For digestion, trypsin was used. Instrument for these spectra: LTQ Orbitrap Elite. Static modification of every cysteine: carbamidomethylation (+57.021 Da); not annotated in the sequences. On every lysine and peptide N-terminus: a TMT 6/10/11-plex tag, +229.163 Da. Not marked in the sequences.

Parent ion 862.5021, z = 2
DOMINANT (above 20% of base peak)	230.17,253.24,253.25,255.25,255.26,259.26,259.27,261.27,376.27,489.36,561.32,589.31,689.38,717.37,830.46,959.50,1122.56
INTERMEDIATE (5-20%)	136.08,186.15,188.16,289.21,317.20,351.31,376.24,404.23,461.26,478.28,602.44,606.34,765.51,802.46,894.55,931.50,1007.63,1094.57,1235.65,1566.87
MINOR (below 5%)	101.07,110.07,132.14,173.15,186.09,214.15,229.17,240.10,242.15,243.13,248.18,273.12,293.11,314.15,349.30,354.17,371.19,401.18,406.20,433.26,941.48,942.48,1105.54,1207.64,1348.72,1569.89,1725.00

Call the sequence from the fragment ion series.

The precursor's neutral mass is 1722.990 Da, given m/z 862.5021 and charge 2+.

The y ions, taken from the C-terminus, build up from water plus a proton (19.018):
y1 376.27: +357.25 = K(+229.16)
y2 489.36: +113.09 = L/I
y3 602.44: +113.08 = L/I
y4 765.51: +163.07 = Y
y5 894.55: +129.04 = E
y6 1007.63: +113.08 = L/I
Delta mass, final y ion to intact peptide (MH+): 716.37 = an unassigned stretch

b series, read from the N-terminus, starting from a proton (1.007):
b1 317.20: +316.19 = S with the terminal +229.16
b2 404.23: +87.03 = S
b3 461.26: +57.03 = G
b4 589.31: +128.05 = Q
b5 717.37: +128.06 = Q
b6 830.46: +113.09 = L/I
b7 959.50: +129.04 = E
b8 1122.56: +163.06 = Y
b9 1235.65: +113.09 = L/I
b10 1348.72: +113.07 = L/I
From: last b ion; to: whole peptide (MH+ - H2O); difference: 357.27 = K(+229.16)

The assignment is SSGQQLEYIIK, and calculation gives its mass as 1722.992 Da. The ladders do not distinguish L from I.

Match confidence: confident, 99%
Peak assignments: 101.07 imm Q, 136.08 imm Y, 230.17 whole tag, 273.12 internal SGQ, 289.21 a1, 314.15 internal GQQ, 317.20 b1, 371.19 internal QLE, 376.24 a2, 376.27 y1, 401.18 internal SGQQ, 404.23 b2, 406.20 internal LEY, 433.26 a3, 461.26 b3, 489.36 y2, 561.32 a4, 589.31 b4, 602.44 y3, 689.38 a5, 717.37 b5, 765.51 y4, 802.46 a6, 830.46 b6, 894.55 y5, 931.50 a7, 941.48 b7-18, 942.48 b7-17, 959.50 b7, 1007.63 y6, 1094.57 a8, 1105.54 b8-17, 1122.56 b8, 1207.64 a9, 1235.65 b9, 1348.72 b10